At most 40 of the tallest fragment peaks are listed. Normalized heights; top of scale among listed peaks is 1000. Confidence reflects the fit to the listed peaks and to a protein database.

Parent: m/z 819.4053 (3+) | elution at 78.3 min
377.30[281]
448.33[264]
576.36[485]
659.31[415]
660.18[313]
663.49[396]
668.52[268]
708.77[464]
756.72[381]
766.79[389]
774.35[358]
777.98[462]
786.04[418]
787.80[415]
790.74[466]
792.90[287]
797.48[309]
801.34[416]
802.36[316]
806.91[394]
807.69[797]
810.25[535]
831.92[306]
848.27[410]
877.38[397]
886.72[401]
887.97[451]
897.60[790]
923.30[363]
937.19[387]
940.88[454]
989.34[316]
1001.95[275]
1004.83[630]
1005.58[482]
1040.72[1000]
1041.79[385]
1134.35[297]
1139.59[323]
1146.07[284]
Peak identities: 1040.72 (y(10) or b(21) 2+) | 897.60 (b(17) 2+) | 576.36 (y(6)) | 790.74 (b(15) 2+) | 786.04 (y(15) 2+) | 659.31 (b(13) 2+) | 848.27 (b(16) 2+) | 886.72 (b(9)) | 877.38 (y(9)) | 663.49 (y(7)) | 1139.59 (y(11)) | 377.30 (y(3)) | 448.33 (y(4))
What it could be:
* VASTEN(deam)GIIFGNIVYDVSGAASDR (good)
Formula: C106H166N28O39 | Calculated mass: 2455.1867 Da | Error: +3.0 ppm | Intensity explained: 36% | Protein match: Coatomer subunit beta (Copb1, Q9JIF7) | Residues: 791-814 | Protein's organism: Mus musculus | Neutral mass: 2455.194 Da

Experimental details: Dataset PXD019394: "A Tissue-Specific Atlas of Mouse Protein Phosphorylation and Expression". Material from Mus musculus was analysed. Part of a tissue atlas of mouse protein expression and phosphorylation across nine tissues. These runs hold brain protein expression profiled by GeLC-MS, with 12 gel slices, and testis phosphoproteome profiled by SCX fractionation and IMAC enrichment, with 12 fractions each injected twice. The sample: run type: fraction series; material: brain; extract: whole proteome, in-gel tryptic digest; fraction: 5. Protease: trypsin. Acquisition details: instrument LTQ Orbitrap, fragmentation CID. MS2 resolution: low (0.5 m/z tolerance).